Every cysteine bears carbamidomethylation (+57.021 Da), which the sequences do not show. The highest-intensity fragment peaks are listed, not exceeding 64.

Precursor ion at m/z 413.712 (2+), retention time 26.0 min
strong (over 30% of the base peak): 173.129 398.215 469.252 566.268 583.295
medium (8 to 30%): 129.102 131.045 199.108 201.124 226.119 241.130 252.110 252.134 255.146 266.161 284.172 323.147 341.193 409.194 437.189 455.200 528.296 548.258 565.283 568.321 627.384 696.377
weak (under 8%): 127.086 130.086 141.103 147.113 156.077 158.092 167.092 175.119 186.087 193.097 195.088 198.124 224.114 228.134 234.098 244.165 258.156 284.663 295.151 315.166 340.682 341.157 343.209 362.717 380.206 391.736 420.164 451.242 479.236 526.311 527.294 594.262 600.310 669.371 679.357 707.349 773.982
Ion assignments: 583.295 is y6 | 469.252 is y5 | 566.268 is y6-NH3 | 398.215 is y4 | 284.172 is y2 | 226.119 is b2-H2O | 131.045 is b1 | 266.161 is y2-H2O | 341.193 is y3 | 252.110 is internal GGH | 323.147 is internal AGGH | 696.377 is y7 | 129.102 is y1-H2O | 380.206 is y4-H2O | 147.113 is y1 | 130.086 is y1-NH3 | 186.087 is internal AGG | 679.357 is y7-NH3
Peptide call: [Carbamyl]-SINAGGHK, firm, 99%
Explained intensity: 45%
Backbone bonds with an ion: 7 of 7
Protein: Non-selective voltage-gated ion channel VDAC2 (VDAC2, P45880)
Protein positions: 278-285
Order not fixed by the main ion series: none

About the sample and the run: The biological material was derived from Homo sapiens. Conditions of this sample: clinical group: histologically normal; time: fetal; material: brain; extract: basic reversed-phase peptide fractionation; method: basic reversed-phase fractionation, LTQ Orbitrap Elite; fraction: 01. Digested with trypsin. Fragmentation type: HCD.